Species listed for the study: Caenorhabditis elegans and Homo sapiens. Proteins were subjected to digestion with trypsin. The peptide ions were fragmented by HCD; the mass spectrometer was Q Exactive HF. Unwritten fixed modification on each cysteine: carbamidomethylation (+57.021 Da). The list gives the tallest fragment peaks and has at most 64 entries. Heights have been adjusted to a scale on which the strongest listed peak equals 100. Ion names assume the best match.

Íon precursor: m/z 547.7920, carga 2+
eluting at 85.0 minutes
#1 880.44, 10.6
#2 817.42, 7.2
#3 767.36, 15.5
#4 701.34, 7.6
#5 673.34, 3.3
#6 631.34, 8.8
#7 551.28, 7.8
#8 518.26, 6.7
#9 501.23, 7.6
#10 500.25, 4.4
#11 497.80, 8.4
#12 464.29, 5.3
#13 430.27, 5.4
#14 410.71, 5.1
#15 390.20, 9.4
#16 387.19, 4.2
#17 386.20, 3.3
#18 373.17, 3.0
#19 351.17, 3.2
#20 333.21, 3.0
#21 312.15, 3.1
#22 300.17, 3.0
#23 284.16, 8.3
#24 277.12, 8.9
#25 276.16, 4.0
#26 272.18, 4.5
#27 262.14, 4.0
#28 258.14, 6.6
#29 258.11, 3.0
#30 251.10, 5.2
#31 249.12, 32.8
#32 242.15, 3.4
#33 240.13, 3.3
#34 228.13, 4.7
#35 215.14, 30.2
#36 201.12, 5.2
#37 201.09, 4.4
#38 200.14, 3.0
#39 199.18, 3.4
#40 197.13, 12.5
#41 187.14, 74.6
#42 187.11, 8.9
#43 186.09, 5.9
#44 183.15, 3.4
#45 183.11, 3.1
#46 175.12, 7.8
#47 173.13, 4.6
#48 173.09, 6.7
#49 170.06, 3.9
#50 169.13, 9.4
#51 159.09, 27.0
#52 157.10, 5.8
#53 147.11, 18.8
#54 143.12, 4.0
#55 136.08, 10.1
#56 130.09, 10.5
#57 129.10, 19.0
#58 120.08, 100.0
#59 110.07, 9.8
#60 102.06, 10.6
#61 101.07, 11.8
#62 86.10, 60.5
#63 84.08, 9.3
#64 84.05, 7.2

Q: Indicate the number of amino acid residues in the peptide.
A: The peptide has 9 residues.

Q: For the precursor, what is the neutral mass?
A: Neutral mass = 2 × (m/z − 1.00728) = 1093.569 Da.

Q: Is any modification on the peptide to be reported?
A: No modification to report.

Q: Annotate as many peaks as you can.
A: 147.11 y1 +K, 276.16 y2 +E, 551.28 y4 +FQ, 767.36 y6 +SE, 880.44 y7 +I, 215.14 b2 +TL, 129.10 y1-H2O, 130.09 y1-NH3, 258.14 y2-H2O, 386.20 y3-H2O, 387.19 y3-NH3, 197.13 b2-H2O, 187.14 a2, 173.13 internal-IS-CO, 183.11 internal-IS-H2O, 201.12 internal-IS, 258.11 internal-QE, 84.05 immonium E-H2O, 84.08 immonium K-NH3, 86.10 immonium L/I, 101.07 immonium Q, 102.06 immonium E, 120.08 immonium F

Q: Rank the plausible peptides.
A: TLISEFQEK, 99%
Probable co-eluting peptide: FEWLQNEK, 2+, precursor 547.27. Ions: 277.12 b2, 390.20 y3, 518.26 y4, 631.34 y5, 817.42 y6